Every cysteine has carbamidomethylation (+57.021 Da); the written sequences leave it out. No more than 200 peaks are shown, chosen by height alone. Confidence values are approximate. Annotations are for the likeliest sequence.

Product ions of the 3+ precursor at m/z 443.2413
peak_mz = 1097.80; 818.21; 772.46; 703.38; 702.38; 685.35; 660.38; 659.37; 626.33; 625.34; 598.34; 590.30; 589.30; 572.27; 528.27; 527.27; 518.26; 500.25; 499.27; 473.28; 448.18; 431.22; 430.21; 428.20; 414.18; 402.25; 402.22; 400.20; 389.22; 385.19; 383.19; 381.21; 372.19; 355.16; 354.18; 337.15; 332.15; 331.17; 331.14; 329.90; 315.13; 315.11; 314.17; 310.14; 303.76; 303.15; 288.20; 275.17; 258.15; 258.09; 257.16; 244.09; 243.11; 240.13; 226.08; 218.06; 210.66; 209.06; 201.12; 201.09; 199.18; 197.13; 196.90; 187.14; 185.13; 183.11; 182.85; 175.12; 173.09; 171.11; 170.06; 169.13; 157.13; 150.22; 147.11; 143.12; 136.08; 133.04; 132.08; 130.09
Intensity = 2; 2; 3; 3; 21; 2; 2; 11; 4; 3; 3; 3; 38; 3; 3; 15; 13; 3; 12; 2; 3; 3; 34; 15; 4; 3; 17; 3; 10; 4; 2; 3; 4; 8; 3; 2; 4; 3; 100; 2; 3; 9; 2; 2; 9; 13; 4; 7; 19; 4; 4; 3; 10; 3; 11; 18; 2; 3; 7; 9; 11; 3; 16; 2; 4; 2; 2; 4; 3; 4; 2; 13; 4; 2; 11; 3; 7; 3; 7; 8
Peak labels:
  147.11 y1 +K
  275.17 y2 +Q
  389.22 y3 +N
  518.26 y4 +E
  589.30 y5 +A
  702.38 y6 +L
  218.06 b2 +CG
  331.14 b3 +L
  430.21 b4 +V
  527.27 b5 +P
  626.33 b6 +V
  130.09 y1-NH3
  257.16 y2-H2O
  258.15 y2-NH3
  372.19 y3-NH3
  500.25 y4-H2O
  572.27 y5-NH3
  685.35 y6-NH3
  133.04 a1
  303.15 a3
  402.22 a4
  499.27 a5
  598.34 a6
  143.12 internal GL-CO
  157.13 internal LA-CO
  169.13 internal VP-CO
  171.11 internal GL
  173.09 internal AE-CO
  185.13 internal LA
  197.13 internal VP
  201.09 internal AE
  226.08 internal EN-H2O
  243.11 internal NQ
  244.09 internal EN
  314.17 internal LAE
  315.13 internal AEN
  332.15 b3 13C
  431.22 b4 13C
  528.27 b5 13C
  590.30 y5 13C
  703.38 y6 13C
Putative IDs: {"CGLVPVLAENQK": "near certain"}
Modifications: only the fixed ones
Calculated mass: 1326.6966 Da
Share of listed intensity explained: 72%
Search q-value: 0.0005
From protein: Lactotransferrin (LTF, O77811)
Protein's organism: Equus caballus
Order taken from the database: C1-G2

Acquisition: This sample is of Equus caballus origin. Label-free proteomics of horse cheek tooth dental pulp to characterise protein changes with ageing and dental disease. Teeth came from mature adult, old healthy and diseased (apical infection) horses, with old healthy teeth as age-matched controls for disease. Sample conditions: material: dental pulp of cheek tooth; extract: guanidine hydrochloride extract. Protease used: trypsin. Instrument for these spectra: Q Exactive HF.